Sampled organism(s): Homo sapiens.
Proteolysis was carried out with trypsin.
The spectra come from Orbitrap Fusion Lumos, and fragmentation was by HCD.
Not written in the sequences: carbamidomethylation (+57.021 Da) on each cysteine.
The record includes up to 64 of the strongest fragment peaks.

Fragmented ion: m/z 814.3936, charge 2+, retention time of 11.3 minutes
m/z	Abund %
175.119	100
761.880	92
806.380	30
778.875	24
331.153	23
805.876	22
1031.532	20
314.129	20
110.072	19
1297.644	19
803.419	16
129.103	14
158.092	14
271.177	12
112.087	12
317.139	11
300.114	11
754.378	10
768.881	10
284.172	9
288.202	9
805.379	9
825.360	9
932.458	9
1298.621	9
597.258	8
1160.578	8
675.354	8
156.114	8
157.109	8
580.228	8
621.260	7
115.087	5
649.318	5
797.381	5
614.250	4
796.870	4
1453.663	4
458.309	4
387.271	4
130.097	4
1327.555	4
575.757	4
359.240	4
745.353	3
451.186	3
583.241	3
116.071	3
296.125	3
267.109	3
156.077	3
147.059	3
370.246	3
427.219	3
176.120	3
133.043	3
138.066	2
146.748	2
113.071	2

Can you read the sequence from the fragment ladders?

Converting the precursor at m/z 814.3936 (2+) to neutral mass gives 1626.773 Da.

y ions in order from the C-terminus, measured from water plus a proton (19.018):
y1 175.119: +156.101 = R
y2 288.202: +113.083 = L/I
y3 387.271: +99.069 = V
y4 458.309: +71.038 = A
y6 675.354: +217.045 = a gap, perhaps C(+57.02) + G
y7 803.419: +128.065 = Q
y8 932.458: +129.039 = E
y9 1031.532: +99.074 = V
y10 1160.578: +129.046 = E
y11 1297.644: +137.066 = H
What is left from the last y ion to MH+: 330.14 = a gap of unknown composition

b fragments, read from the N-terminus, starting with one proton (1.007):
b(n) 331.153: +330.146 = a gap of unknown composition
b(n) 597.258: +266.105 = a gap, perhaps E + H
b(n) 825.360: +228.102 = a gap, perhaps D + L/I, or E + V, or M + P, or N + N
b(n) 1453.663: +628.303 = a gap of unknown composition
Gap from the last b ion to MH+ - H2O: 156.11 = R

What the steps support is [gap 330.146]HEVEQ[gap 217.045]AVLR; they leave the rest open. L = Leu or Ile.

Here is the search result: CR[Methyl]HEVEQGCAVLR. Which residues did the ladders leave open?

330.146 = C[Carbamidomethyl]R[Methyl] (calculated 330.147)
217.045 = GC[Carbamidomethyl] (calculated 217.052)
Its calculated mass is 1626.772 Da, and the precursor gives 1626.773.

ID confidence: fairly confident
What each peak is: 175.119 = y1; 806.380 = precursor-NH3 2+ iso1; 331.153 = b2; 805.876 = precursor-NH3 2+; 1031.532 = y9; 314.129 = b2-NH3; 110.072 = imm H; 1297.644 = y11; 803.419 = y7; 158.092 = y1-NH3; 271.177 = y2-NH3; 112.087 = imm R-NH3; 288.202 = y2; 805.379 = precursor-H2O 2+; 825.360 = b6; 932.458 = y8; 597.258 = b4; 1160.578 = y10; 675.354 = y6; 157.109 = y1-H2O; 580.228 = b4-NH3; 621.260 = b10 2+; 649.318 = y11 2+; 1453.663 = b12; 458.309 = y4; 387.271 = y3; 451.186 = b3-NH3; 267.109 = int(HE); 370.246 = y3-NH3; 133.043 = a1